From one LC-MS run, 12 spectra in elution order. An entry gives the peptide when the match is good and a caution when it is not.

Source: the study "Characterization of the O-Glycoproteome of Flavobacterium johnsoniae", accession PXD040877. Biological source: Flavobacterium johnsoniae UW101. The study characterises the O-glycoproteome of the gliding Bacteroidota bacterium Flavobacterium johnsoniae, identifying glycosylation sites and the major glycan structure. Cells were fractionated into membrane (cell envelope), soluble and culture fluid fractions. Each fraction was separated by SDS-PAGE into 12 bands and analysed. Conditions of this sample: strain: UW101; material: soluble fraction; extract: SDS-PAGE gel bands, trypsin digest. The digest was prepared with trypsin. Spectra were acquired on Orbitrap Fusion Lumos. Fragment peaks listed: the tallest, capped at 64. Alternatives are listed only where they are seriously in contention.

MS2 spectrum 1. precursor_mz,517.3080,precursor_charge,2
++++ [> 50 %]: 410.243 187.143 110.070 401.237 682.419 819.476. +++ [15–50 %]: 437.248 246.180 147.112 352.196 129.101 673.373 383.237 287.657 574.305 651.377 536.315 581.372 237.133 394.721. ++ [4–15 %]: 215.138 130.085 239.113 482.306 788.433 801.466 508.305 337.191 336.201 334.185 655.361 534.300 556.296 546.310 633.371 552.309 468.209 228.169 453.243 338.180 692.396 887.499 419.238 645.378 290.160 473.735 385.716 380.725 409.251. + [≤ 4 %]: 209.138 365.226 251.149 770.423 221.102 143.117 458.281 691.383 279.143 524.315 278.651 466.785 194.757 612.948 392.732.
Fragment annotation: 410.243 y7^2 | 187.143 a2 | 110.070 immonium H | 401.237 y7-H2O^2 | 682.419 y6 | 819.476 y7 | 437.248 int. HTVV | 246.180 y2 | 147.112 y1 | 352.196 b3 | 129.101 y1-H2O | 383.237 y3 | 651.377 b6 | 581.372 y5 | 237.133 int. VH | 394.721 b7^2 | 215.138 b2 | 130.085 y1-NH3 | 239.113 int. HT | 482.306 y4 | 788.433 b7 | 801.466 y7-H2O | 508.305 precursor-H2O^2 | 336.201 int. VVH | 334.185 b3-H2O | 534.300 b5-H2O | 633.371 b6-H2O | 552.309 b5 | 228.169 y2-H2O | 453.243 b4 | 338.180 int. HTV | 887.499 b8 | 385.716 b7-H2O^2 | 209.138 int. VH-CO | 365.226 y3-H2O | 251.149 int. IH | 770.423 b7-H2O | 221.102 int. HT-H2O | 524.315 a5 | 466.785 y8^2
Potential peptides:
- TIHTVVHVK: 0.99
Modifications: none; Monoisotopic mass: 1032.6080 Da; Source protein: Peptidase, subfamily S1B unassigned peptidases (Fjoh_0019, A5FP10); Protein positions: 67-75; Species: Flavobacterium johnsoniae

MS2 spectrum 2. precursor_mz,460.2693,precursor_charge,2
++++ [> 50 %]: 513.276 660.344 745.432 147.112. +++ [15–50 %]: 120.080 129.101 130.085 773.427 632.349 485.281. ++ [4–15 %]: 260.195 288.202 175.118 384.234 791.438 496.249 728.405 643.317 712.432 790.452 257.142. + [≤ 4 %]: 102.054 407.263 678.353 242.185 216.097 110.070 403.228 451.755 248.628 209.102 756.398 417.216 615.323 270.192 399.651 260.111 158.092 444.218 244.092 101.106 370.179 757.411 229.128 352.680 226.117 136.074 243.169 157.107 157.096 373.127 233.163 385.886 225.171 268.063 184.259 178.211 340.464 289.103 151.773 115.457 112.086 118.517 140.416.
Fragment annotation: 513.276 b4 | 660.344 b5 | 745.432 a6 | 147.112 y1 | 120.080 immonium F | 129.101 y1-H2O | 130.085 y1-NH3 | 773.427 b6 | 632.349 a5 | 485.281 a4 | 260.195 y2 | 384.234 b3 | 496.249 b4-NH3 | 643.317 b5-NH3 | 257.142 b4^2 | 102.054 immonium E | 407.263 y3 | 242.185 y2-H2O | 216.097 int. NE-CO | 451.755 precursor-NH3^2 | 248.628 b4-NH3^2 | 756.398 b6-NH3 | 270.192 b2 | 244.092 int. NE | 101.106 immonium K | 243.169 y2-NH3 | 112.086 immonium R-NH3
Potential peptides:
- RLNEFLK: 0.98
Modifications: none; Monoisotopic mass: 918.5287 Da; Source protein: ABC transporter related (Fjoh_2200, A5FHT7); Protein positions: 324-330; Species: Flavobacterium johnsoniae

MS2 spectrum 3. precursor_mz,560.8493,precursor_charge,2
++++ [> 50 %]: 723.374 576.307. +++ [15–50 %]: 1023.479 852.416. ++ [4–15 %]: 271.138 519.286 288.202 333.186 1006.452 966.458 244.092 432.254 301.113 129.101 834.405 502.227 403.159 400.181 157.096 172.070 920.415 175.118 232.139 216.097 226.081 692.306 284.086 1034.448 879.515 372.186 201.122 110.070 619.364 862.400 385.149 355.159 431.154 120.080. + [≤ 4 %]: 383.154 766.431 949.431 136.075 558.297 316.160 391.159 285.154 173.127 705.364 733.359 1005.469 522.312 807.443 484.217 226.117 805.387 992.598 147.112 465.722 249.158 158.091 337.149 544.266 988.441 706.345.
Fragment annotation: 175.118 y1 | 879.515 y7 | 110.070 immonium H | 619.364 y5 | 120.080 immonium F | 766.431 y6 | 522.312 y4 | 992.598 y8 | 158.091 y1-NH3
Potential peptides:
- KIIFPIHPR: 0.90
Modifications: none; Monoisotopic mass: 1119.6917 Da; Source protein: UDP-N-acetylglucosamine 2-epimerase (Fjoh_1039, A5FL47); Protein positions: 235-243; Species: Flavobacterium johnsoniae
Looks chimeric with: VGNEFGSVTGR (2+), giving 157.096 b2 | 232.139 y2 | 271.138 b3 | 333.186 y3 | 400.181 b4 | 432.254 y4 | 519.286 y5 | 576.307 y6 | 723.374 y7 | 852.416 y8 | 966.458 y9 | 1023.479 y10

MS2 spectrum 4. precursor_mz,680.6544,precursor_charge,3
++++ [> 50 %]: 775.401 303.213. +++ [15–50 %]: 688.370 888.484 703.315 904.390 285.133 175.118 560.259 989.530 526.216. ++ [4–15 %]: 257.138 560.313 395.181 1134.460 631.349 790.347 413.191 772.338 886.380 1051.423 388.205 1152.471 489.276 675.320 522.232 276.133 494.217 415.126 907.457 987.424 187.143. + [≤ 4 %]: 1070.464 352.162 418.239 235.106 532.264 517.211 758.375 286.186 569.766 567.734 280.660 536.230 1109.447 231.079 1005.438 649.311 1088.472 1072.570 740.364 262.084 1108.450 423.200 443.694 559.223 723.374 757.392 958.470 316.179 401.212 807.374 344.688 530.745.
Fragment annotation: 888.484 y6 | 175.118 y1 | 1134.460 b10-H2O | 631.349 y4 | 1152.471 b10 | 1005.438 b9-H2O | 316.179 y4^2
Potential peptides:
- WTDFLTSDGEKEWRNR: 0.60

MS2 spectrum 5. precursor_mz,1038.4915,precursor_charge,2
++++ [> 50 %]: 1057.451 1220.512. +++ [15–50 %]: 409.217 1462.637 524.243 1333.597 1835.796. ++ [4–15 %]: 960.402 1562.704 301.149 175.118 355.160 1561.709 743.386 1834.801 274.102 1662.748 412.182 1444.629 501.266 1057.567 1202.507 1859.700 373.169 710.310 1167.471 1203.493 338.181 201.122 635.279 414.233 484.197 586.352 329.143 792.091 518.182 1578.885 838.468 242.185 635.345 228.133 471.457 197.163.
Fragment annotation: 1057.451 y9 | 1220.512 y10 | 409.217 y3 | 1462.637 y12 | 524.243 y4 | 1333.597 y11 | 1835.796 y16 iso1 | 960.402 y8 | 1562.704 y13 iso1 | 301.149 int. KGD | 175.118 y1 | 1561.709 y13 | 743.386 b7 | 1834.801 y16 | 274.102 int. GDT | 1662.748 y14 | 1444.629 y12-H2O | 501.266 b9-H2O^2 | 1202.507 y10-H2O | 373.169 int. GDTV | 710.310 y6 | 1203.493 y10-NH3 | 338.181 y2 | 201.122 int. TV | 414.233 b4 | 838.468 b8-H2O | 242.185 b2
Potential peptides:
- IKGDTVEIYPSYADDAYR: 0.99
Modifications: none; Monoisotopic mass: 2074.9848 Da; Source protein: UvrABC system protein B (uvrB, A5FHX1); Protein positions: 194-211; Species: Flavobacterium johnsoniae

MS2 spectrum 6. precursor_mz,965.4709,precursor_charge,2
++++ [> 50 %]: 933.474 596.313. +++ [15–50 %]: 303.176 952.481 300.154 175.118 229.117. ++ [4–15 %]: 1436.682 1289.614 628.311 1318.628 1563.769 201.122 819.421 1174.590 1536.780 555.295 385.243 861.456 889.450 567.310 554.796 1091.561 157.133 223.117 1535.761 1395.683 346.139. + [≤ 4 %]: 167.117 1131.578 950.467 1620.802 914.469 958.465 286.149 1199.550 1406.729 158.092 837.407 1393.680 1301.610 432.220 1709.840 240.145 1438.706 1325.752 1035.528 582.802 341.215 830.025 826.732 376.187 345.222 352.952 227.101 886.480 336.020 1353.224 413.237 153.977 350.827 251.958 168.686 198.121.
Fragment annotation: 933.474 precursor-CH4SO^2 | 596.313 y9-CH4SO^2 | 303.176 y2 | 952.481 y7 | 300.154 b3 | 175.118 y1 | 229.117 b2 | 628.311 y9^2 | 1563.769 b13-CH4SO | 201.122 a2 | 555.295 y8^2 iso1 | 385.243 a4 | 554.796 y8^2 | 1091.561 y8-NH3 | 914.469 b8-CH4SO | 286.149 y2-NH3 | 158.092 y1-NH3 | 432.220 y3 | 376.187 int. IFD | 413.237 b4
Potential peptides:
- VEAIFDM(ox)RPYFIEQR: 0.99
Modifications: oxidation on M7; Monoisotopic mass: 1928.9455 Da; Source protein: S-adenosylmethionine synthase (metK, A5FJU1); Protein positions: 342-356; Species: Flavobacterium johnsoniae

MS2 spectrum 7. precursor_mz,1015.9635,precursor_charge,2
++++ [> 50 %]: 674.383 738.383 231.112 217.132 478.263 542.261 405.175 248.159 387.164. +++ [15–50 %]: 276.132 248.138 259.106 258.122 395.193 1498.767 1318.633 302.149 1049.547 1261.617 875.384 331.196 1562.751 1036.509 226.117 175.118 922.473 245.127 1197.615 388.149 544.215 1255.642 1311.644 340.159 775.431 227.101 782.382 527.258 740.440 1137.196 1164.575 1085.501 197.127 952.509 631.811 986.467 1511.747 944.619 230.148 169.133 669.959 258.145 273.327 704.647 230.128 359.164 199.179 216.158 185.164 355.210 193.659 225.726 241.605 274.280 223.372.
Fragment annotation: 674.383 y6-CH4SO | 738.383 y6 | 478.263 y4-CH4SO | 542.261 y4 | 405.175 b3 | 248.159 y2 | 387.164 b3-H2O | 276.132 b2 | 248.138 a2 | 259.106 b2-NH3 | 258.122 b2-H2O | 395.193 y3 | 1318.633 y12-CH4SO | 302.149 int. PFG | 1261.617 y11-CH4SO | 331.196 y3-CH4SO | 1562.751 y14-CH4SO | 1036.509 y9-CH4SO | 388.149 b3-NH3 | 340.159 int. PQN | 775.431 y7-CH4SO | 527.258 int. PFGPQ | 986.467 y8 | 230.148 y2-H2O
Potential peptides:
- QFEPFGPQNM(ox)TPVFM(ox)TK: 0.90
Modifications: oxidation on M10 and oxidation on M15; Monoisotopic mass: 2029.9278 Da; Source protein: Single-stranded-DNA-specific exonuclease RecJ (Fjoh_0590, A5FMF3); Protein positions: 471-487; Species: Flavobacterium johnsoniae

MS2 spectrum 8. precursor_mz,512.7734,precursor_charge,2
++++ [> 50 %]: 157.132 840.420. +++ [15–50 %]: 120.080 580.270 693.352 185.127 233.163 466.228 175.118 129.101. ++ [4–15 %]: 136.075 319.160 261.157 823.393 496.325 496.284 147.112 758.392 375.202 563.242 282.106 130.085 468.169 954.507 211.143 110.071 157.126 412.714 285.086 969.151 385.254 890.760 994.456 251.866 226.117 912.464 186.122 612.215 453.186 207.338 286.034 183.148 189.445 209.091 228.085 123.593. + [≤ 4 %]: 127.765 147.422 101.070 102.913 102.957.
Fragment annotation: 157.132 a2 | 840.420 y7 | 120.080 immonium F | 580.270 y5 | 693.352 y6 | 185.127 b2 | 233.163 int. IF-CO | 466.228 y4 | 129.101 y1-H2O | 319.160 y3 | 261.157 int. IF | 823.393 y7-NH3 | 147.112 y1 | 375.202 int. FLN | 563.242 y5-NH3 | 130.085 y1-NH3
Potential peptides:
- AIFLNFGDK: 0.99
Modifications: none; Monoisotopic mass: 1023.5389 Da; Source protein: Histidine--tRNA ligase (hisS, A5F9R5); Protein positions: 387-395; Species: Flavobacterium johnsoniae

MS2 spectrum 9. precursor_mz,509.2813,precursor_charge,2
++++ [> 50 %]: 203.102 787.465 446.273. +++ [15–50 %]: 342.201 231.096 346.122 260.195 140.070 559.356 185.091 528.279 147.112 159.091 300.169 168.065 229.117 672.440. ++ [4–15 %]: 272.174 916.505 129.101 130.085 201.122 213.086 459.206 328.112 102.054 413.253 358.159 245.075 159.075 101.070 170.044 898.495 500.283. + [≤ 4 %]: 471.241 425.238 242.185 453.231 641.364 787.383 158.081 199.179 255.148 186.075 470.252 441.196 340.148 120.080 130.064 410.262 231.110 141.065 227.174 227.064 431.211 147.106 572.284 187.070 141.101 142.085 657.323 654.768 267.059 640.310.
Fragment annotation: 203.102 a2 | 787.465 y6 | 446.273 y3 | 342.201 int. DLI | 231.096 b2 | 346.122 b3 | 260.195 y2 | 559.356 y4 | 528.279 int. DLIW | 147.112 y1 | 159.091 immonium W | 300.169 int. IW | 229.117 int. DL | 672.440 y5 | 272.174 int. IW-CO | 916.505 y7 | 129.101 y1-H2O | 130.085 y1-NH3 | 201.122 int. DL-CO | 213.086 b2-H2O | 459.206 b4 | 328.112 b3-H2O | 102.054 immonium E | 413.253 int. LIW | 358.159 int. EDL | 245.075 int. ED | 898.495 y7-H2O | 471.241 int. EDLI | 242.185 y2-H2O | 199.179 int. LI-CO | 441.196 b4-H2O | 340.148 int. EDL-H2O | 227.174 int. LI | 227.064 int. ED-H2O | 431.211 a4 | 572.284 b5
Potential peptides:
- TEDLIWLK: 0.99
Modifications: none; Monoisotopic mass: 1016.5542 Da; Source protein: Phenazine biosynthesis protein PhzF family (Fjoh_2247, A5FHN5); Protein positions: 111-118; Species: Flavobacterium johnsoniae

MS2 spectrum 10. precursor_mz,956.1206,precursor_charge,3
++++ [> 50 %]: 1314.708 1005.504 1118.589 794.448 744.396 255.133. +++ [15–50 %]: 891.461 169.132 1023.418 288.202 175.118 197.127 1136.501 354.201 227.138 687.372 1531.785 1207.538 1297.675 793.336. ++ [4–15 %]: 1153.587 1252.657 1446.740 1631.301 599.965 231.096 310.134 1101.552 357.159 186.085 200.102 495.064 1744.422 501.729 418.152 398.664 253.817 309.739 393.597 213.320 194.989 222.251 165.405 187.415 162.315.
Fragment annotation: 1314.708 y12 | 1005.504 y9 | 1118.589 y10 | 744.396 y7 | 891.461 y8 | 169.132 int. PV-CO | 1023.418 b9 | 288.202 y2 | 175.118 y1 | 197.127 int. PV | 1136.501 b10 | 687.372 y6 | 1207.538 b11 | 1297.675 y12-NH3 | 793.336 b7 | 231.096 int. TE | 1101.552 y10-NH3 | 357.159 int. C(cam)PV | 186.085 int. QG | 200.102 int. AQ
Potential peptides:
- AKDYDEATEIAQGC(cam)PVLNFGGNVEIR: 0.99
Modifications: carbamidomethylation on C14; Monoisotopic mass: 2865.3603 Da; Source protein: DGPFAETKE family protein (Fjoh_0273, A5FNB4); Protein positions: 84-109; Species: Flavobacterium johnsoniae

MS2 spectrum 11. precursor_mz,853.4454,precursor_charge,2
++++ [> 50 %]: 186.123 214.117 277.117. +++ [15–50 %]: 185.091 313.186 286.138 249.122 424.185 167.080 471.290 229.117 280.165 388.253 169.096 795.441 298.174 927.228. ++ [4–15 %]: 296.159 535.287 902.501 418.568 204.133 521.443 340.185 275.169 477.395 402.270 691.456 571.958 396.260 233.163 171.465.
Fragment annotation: 186.123 a2 | 214.117 b2 | 313.186 b3 | 286.138 int. VEG | 471.290 y5-CH4SO | 388.253 y4 | 795.441 y7 | 296.159 b3-NH3 | 535.287 y5 | 902.501 y9-CH4SO | 204.133 y2 | 275.169 y3
Potential peptides:
- NVVEGLQGNLFM(ox)LAGK: 0.90
Modifications: oxidation on M12; Monoisotopic mass: 1704.8869 Da; Source protein: branched-chain-amino-acid transaminase (Fjoh_0141, A5FNP0); Protein positions: 176-191; Species: Flavobacterium johnsoniae

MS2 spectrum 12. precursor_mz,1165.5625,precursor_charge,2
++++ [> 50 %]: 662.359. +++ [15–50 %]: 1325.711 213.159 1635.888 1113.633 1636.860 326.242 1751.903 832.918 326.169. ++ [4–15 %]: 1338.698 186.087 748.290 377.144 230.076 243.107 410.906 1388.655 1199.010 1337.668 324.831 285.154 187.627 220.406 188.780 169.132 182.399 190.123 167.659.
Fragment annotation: 662.359 y5 | 1751.903 y15 | 326.169 int. DPL | 377.144 b3 | 230.076 b2 | 1337.668 y11
Potential peptides:
- NDFMAGPFINYAIVDPLYNR: 0.90
Modifications: none; Monoisotopic mass: 2329.1201 Da; Source protein: Hypothetical lipoprotein (Fjoh_0975, A5FLB7); Protein positions: 269-288; Species: Flavobacterium johnsoniae